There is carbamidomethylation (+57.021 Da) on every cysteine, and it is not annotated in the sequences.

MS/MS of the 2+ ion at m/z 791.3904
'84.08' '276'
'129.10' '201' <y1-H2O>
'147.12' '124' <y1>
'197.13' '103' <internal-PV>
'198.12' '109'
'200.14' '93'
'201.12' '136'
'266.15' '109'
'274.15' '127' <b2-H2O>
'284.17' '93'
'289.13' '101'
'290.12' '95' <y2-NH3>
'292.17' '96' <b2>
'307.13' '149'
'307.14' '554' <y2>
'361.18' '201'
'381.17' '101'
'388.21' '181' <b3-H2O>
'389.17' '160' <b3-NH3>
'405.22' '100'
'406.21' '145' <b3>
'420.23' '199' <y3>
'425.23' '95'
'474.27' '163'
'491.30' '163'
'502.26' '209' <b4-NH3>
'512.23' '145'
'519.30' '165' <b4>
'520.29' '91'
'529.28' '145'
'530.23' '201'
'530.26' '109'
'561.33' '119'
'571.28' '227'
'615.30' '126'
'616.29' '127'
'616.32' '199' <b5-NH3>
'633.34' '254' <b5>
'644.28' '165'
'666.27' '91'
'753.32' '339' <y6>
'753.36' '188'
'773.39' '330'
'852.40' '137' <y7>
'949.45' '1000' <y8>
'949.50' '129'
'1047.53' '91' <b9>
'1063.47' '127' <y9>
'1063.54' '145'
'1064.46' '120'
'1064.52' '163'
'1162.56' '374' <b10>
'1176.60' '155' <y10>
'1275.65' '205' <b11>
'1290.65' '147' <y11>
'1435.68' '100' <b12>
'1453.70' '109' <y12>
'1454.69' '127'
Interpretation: KYNINPVSMDICK (0.99)
Modified residues: only the fixed ones
Calculated monoisotopic mass: 1580.7691 Da
Mass error: -1.8 ppm
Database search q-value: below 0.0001
Organism: Homo sapiens

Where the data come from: Taxon: Homo sapiens. Tryptic peptides from 4 µg cell lysate, injected onto 2 m monolithic silica C18 capillary column (100 µm i.d.), 8 h gradient at 500 nL/min, TripleTOF 5600. The sample: material: induced pluripotent stem cells; strain: 32R1-P32. Peptides were produced with trypsin as the protease. Data were collected on TripleTOF 5600.